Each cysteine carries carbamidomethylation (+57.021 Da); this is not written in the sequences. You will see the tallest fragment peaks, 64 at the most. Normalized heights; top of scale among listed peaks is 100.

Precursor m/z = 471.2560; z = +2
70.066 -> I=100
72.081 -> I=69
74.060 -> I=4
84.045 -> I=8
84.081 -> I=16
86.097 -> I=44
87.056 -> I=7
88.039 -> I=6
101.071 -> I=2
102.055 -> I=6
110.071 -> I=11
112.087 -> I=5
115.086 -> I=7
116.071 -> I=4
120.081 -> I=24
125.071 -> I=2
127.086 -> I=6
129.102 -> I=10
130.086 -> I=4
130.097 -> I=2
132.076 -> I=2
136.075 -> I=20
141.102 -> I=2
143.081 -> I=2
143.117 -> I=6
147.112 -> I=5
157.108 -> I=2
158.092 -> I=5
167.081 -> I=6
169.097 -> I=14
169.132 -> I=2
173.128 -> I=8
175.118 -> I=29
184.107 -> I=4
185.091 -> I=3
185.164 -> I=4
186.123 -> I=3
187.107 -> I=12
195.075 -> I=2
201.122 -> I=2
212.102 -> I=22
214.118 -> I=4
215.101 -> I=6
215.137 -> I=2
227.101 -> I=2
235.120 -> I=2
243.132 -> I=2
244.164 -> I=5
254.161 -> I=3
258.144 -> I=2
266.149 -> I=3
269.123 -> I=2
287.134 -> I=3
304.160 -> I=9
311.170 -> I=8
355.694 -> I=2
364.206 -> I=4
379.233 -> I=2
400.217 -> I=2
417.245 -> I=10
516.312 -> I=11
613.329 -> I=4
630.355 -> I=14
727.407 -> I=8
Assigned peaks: 175.12 = y1, 304.16 = y2, 417.25 = y3, 516.31 = y4, 630.36 = y5, 727.41 = y6, 364.21 = y6^2+, 215.10 = b2, 157.11 = y1-H2O, 158.09 = y1-NH3, 287.13 = y2-NH3, 400.22 = y3-NH3, 613.33 = y5-NH3, 355.69 = y6-NH3^2+, 187.11 = a2, 184.11 = int. PN-CO, 186.12 = int. NV-CO, 212.10 = int. PN, 214.12 = int. NV, 215.14 = int. IE-CO, 243.13 = int. IE, 311.17 = int. PNV, 70.07 = imm(P), 72.08 = imm(V), 84.05 = imm(E-H2O), 86.10 = imm(L/I), 87.06 = imm(N), 88.04 = imm(D), 102.06 = imm(E), 112.09 = imm(R-NH3)
Proposed peptide: VDPNVIER
Reliability: 99%
Mods: none
Molecular formula: C40H68N12O14
Precursor error: -0.4 ppm
Intensity explained: 68%
Cleavages seen: 6 of 7
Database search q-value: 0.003
Taxon: Vicugna pacos
Residues whose order the peaks leave open: V1-D2

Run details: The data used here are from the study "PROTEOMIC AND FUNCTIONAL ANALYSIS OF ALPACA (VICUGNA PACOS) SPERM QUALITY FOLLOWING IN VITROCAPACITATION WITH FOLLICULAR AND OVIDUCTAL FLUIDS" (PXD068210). Source organism: Vicugna pacos. Experimental condition: material: follicular fluid; time: preovulatory (7-9 mm follicles). The protease here was trypsin. Spectra from Q Exactive, fragmentation method HCD.